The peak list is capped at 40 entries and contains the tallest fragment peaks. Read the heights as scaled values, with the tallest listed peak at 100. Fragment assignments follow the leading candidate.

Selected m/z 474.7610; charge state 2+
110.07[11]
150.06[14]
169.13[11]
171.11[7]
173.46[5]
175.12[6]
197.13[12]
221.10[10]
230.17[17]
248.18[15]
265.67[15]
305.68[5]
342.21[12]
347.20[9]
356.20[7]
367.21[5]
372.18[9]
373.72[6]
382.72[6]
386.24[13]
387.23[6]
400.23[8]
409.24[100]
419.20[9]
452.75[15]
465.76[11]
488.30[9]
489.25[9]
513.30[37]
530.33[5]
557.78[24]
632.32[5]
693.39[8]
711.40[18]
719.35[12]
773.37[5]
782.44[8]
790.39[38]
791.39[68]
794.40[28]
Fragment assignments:
y1 150.06
y2 221.10
y4 419.20
y6 632.32
b3 530.33
b6++ 400.23
b3-NH3 513.30
b4-NH3++ 305.68
b5-NH3 711.40
b5-NH3++ 356.20
b6-NH3 782.44
prec-H2O++ 465.76
cleaved tag 230.17
Likeliest peptide: (+229.16)-SGRPTAM (confident, 98%)
Elemental formula: C36[13C]4H70N11[15N]O12S
Theoretical neutral mass: 947.5061 Da
Precursor mass error: +1.4 ppm
Bonds covered: 4 of 6
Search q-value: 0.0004
Source protein: LIM domain only protein 7 (LMO7, Q8WWI1)
Residues: 1677-1683
Observed mass: 947.507 Da
Order taken from the database: G2-R3, P4-T5

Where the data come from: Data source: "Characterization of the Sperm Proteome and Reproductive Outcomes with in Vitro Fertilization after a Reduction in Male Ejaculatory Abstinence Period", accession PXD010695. Sample species: Homo sapiens. The sample: material: sperm from semen; clinical group: normal. Enzyme: trypsin. Instrument: Orbitrap Fusion (fragmentation by HCD).